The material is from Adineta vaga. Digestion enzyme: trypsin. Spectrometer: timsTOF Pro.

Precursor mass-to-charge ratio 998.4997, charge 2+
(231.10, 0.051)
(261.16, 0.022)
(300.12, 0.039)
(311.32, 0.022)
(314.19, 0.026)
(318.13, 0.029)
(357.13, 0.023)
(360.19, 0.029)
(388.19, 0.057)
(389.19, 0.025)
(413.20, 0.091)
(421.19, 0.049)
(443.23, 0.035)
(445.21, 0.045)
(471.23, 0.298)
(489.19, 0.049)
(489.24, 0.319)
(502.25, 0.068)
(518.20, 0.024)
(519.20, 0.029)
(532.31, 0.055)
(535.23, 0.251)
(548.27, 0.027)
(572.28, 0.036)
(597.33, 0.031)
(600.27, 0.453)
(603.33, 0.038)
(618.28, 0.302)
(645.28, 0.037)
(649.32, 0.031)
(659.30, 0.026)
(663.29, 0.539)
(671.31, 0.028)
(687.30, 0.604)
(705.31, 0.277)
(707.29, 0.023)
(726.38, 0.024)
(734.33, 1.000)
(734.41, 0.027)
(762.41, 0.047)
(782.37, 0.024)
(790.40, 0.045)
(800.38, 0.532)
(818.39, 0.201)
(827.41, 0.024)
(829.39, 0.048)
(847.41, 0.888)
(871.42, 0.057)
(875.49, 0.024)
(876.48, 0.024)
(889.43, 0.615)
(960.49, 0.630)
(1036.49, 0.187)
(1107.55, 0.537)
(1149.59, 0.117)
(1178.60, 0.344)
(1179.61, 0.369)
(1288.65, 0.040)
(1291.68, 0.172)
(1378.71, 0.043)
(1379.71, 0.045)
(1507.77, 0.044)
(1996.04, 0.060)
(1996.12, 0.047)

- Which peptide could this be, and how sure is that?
  [Gln->pyro-Glu]-QYITESLAFLLAQNMDR (very strong)

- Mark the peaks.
  421.19 is y3; 535.23 is y4; 663.29 is y5; 734.33 is y6; 847.41 is y7; 960.49 is y8; 1107.55 is y9; 1178.60 is y10; 1291.68 is y11; 1378.71 is y12; 1507.77 is y13; 388.19 is b3; 489.24 is b4; 618.28 is b5; 705.31 is b6; 818.39 is b7; 889.43 is b8; 1036.49 is b9; 1149.59 is b10; 518.20 is y4-NH3; 645.28 is y5-H2O; 829.39 is y7-H2O; 471.23 is b4-H2O; 600.27 is b5-H2O; 687.30 is b6-H2O; 800.38 is b7-H2O; 871.42 is b8-H2O; 360.19 is a3; 790.40 is a7; 231.10 is TE internal; 261.16 is FL internal; 300.12 is TES-H2O internal; 318.13 is TES internal; 1179.61 is y10 M+1; 1379.71 is y12 M+1

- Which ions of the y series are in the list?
  y3, y4, y5, y6, y7, y8, y9, y10, y11, y12 and y13.